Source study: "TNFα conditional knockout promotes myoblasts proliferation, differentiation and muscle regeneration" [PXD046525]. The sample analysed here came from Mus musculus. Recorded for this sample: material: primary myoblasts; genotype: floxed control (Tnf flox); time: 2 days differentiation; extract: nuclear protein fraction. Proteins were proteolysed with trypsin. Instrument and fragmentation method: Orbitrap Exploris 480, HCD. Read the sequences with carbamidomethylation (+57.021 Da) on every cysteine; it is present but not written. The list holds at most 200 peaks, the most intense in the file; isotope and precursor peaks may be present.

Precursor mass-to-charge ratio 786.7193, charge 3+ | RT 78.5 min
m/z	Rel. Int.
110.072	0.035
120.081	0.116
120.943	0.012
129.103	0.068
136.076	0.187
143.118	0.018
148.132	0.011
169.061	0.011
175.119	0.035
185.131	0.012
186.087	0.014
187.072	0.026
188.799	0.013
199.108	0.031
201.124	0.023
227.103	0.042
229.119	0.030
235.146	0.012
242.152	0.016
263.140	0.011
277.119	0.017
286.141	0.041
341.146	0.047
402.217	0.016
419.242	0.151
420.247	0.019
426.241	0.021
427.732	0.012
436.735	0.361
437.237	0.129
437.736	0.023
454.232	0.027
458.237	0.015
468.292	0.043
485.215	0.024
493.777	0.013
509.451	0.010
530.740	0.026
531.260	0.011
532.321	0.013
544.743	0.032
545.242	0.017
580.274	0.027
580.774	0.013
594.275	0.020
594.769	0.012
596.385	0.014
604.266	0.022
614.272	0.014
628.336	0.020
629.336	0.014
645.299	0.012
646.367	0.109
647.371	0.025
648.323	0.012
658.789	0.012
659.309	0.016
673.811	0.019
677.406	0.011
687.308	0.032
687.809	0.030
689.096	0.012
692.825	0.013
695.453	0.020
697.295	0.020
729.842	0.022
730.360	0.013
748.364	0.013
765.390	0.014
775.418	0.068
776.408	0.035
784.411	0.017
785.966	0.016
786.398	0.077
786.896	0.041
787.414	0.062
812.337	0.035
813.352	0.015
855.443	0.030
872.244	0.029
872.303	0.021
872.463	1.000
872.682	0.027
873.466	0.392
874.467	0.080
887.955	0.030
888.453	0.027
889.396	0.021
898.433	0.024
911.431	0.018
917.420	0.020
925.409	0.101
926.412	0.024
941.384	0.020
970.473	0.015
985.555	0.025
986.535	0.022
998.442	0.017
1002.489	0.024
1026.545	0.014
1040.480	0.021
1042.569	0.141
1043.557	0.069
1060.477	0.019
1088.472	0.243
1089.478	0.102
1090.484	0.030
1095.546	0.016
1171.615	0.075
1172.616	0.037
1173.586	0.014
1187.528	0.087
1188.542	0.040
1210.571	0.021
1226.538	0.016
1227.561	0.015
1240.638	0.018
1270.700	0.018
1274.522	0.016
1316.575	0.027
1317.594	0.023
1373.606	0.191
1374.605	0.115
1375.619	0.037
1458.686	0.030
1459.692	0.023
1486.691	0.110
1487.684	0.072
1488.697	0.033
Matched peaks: [(175.119, "y1 +R"), (419.242, "y3 +PF"), (532.321, "y4 +I"), (646.367, "y5 +N"), (775.418, "y6 +E"), (872.463, "y7 +P"), (436.735, "y7^2"), (985.555, "y8 +L"), (1042.569, "y9 +G"), (1171.615, "y10 +E"), (1270.700, "y11 +V"), (277.119, "b2 +FE"), (485.215, "b4 +AH"), (697.295, "b6 +PN(+0.98)"), (812.337, "b7 +D"), (925.409, "b8 +L"), (1088.472, "b9 +Y"), (544.743, "b9^2"), (1187.528, "b10 +V"), (594.275, "b10^2"), (1316.575, "b11 +E"), (658.789, "b11^2"), (1373.606, "b12 +G"), (687.308, "b12^2"), (1486.691, "b13 +L"), (970.473, "b17^2"), (402.217, "y3-NH3"), (855.443, "y7-NH3"), (427.732, "y7-H2O^2"), (1060.477, "a9"), (1458.686, "a13"), (169.061, "EG-H2O internal"), (187.072, "EG internal"), (199.108, "PE-CO internal"), (201.124, "DL-CO internal"), (227.103, "PE internal"), (229.119, "DL internal"), (235.146, "YV-CO internal"), (263.140, "YV internal"), (286.141, "VEG internal"), (341.146, "PEN internal"), (454.232, "LPEN internal"), (604.266, "PN(+0.98)DLY internal"), (110.072, "immonium H"), (120.081, "immonium F"), (136.076, "immonium Y"), (420.247, "y3 13C"), (437.237, "y7^2 13C"), (437.736, "y7^2 13C2"), (545.242, "b9^2 13C"), (647.371, "y5 13C"), (687.809, "b12^2 13C"), (873.466, "y7 13C"), (874.467, "y7 13C2"), (926.412, "b8 13C"), (1089.478, "b9 13C"), (1090.484, "b9 13C2"), (1172.616, "y10 13C"), (1374.605, "b12 13C"), (1375.619, "b12 13C2"), (1459.692, "a13 13C"), (1487.684, "b13 13C"), (1488.697, "b13 13C2")]
Possible sequences:
* FEAHPN(+0.98)DLYVEGLPENIPFR	0.95
Monoisotopic mass: 2357.1328 Da
Precursor mass error: +1.4 ppm
Cleavages seen: 15 of 19
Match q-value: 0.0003
Protein match: General transcription factor II-I (Gtf2i, Q9ESZ8)
Position in protein: 495-514
Protein's organism: Mus musculus
Measured neutral mass: 2357.136 Da